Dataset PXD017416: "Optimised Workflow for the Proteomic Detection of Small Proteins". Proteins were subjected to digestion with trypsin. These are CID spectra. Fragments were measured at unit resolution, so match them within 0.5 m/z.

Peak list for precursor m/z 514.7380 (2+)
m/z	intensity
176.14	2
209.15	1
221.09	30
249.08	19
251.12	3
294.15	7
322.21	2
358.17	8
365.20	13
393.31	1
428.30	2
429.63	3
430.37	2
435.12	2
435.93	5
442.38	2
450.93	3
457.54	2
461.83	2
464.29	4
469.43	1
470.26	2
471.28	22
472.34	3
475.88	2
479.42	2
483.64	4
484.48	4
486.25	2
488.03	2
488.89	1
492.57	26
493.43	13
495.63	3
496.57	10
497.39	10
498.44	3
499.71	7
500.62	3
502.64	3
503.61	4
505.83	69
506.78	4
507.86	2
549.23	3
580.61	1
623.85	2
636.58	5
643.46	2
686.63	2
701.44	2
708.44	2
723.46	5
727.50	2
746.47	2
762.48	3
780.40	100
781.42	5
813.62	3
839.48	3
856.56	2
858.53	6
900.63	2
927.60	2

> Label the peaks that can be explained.
| m/z | ion |
|---|---|
| 221.09 | a2 |
| 249.08 | b2 |
| 365.20 | a4 |
| 464.29 | y8++ |
| 505.83 | precursor-H2O++ |
| 549.23 | y4 |
| 723.46 | y6 |
| 762.48 | y7-H2O |
| 780.40 | y7 |
| 781.42 | y7 13C |

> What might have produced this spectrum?
TFGSSWSEK
Posterior probability: 98%

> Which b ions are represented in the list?
b2.

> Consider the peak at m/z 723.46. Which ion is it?
m/z: 723.46 | Ion: y6 | Description: the last 6 residues (SSWSEK), charge 1+